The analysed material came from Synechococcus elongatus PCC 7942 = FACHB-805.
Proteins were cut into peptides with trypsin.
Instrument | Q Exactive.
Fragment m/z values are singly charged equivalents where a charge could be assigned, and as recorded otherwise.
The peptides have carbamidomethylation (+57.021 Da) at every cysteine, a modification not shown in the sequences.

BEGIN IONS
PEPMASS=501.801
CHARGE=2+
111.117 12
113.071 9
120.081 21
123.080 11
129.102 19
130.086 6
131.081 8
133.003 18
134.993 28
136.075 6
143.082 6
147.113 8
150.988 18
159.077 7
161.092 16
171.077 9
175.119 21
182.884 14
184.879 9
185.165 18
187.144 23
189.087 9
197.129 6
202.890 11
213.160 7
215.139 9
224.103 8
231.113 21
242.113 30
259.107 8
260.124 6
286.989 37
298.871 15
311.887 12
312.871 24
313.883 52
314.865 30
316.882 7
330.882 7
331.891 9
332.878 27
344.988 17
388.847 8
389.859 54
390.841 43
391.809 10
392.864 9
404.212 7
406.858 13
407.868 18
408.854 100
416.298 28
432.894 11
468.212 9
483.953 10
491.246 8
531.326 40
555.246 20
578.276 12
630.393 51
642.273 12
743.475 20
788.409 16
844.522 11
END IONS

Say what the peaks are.
175.12 -> y1 +R; 416.30 -> y3 +KL; 531.33 -> y4 +D; 630.39 -> y5 +V; 743.48 -> y6 +L; 844.52 -> y7 +T; 159.08 -> b2 +AS; 260.12 -> b3 +T; 242.11 -> b3-H2O; 131.08 -> a2

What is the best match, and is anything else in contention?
{"ASTLVDKLR": "very high"}

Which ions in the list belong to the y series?
y1, y3, y4, y5, y6 and y7.